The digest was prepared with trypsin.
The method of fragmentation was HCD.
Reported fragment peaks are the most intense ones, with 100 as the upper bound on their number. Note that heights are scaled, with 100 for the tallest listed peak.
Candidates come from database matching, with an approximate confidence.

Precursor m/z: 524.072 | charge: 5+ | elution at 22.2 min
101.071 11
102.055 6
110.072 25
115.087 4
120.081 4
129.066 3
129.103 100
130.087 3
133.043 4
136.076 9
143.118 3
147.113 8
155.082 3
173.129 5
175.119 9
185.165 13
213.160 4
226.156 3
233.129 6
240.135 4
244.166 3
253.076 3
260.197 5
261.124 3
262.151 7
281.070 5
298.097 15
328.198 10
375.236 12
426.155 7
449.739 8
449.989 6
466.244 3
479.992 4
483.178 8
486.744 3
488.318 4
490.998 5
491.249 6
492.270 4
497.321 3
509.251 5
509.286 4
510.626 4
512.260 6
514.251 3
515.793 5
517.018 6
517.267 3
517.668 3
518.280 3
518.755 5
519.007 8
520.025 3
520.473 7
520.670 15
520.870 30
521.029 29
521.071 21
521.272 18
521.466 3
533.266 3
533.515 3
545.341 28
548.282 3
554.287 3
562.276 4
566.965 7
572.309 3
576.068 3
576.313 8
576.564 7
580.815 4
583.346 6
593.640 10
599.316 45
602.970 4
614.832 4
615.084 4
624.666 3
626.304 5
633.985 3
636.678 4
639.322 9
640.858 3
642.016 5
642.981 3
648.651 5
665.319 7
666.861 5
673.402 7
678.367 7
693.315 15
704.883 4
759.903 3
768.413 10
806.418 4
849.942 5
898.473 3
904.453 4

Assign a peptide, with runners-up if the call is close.
C(cam)HQGPIKPYQQGRQQHQGILSR
How sure: very high, 99%

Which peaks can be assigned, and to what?
immonium Q 101.071, immonium H 110.072, a(1)+ 133.043, immonium Y 136.076, y(1)+ 175.119, y(2)+ 262.151, b(2)+ 298.097, y(6)-H2O++ 328.198, y(3)+ 375.236, b(3)+ 426.155, b(4)+ 483.178, y(4)+ 488.318, prec-H2O^5 520.473, prec-NH3^5 520.670, prec-NH3^5 13C 520.870, prec-NH3^5 13C2 521.071, prec-NH3^5 13C3 521.272, y(5)+ 545.341, y(14)+++ 566.965, y(15)+++ 599.316, b(15)+++ 602.970, y(16)+++ 642.016, b(16)+++ 648.651, a(6)+ 665.319, y(6)+ 673.402, b(6)+ 693.315, y(13)-NH3++ 759.903, y(13)++ 768.413, y(14)++ 849.942, y(15)++ 898.473

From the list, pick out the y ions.
y1, y2, y3, y4, y5, y6, y13, y14, y15 and y16.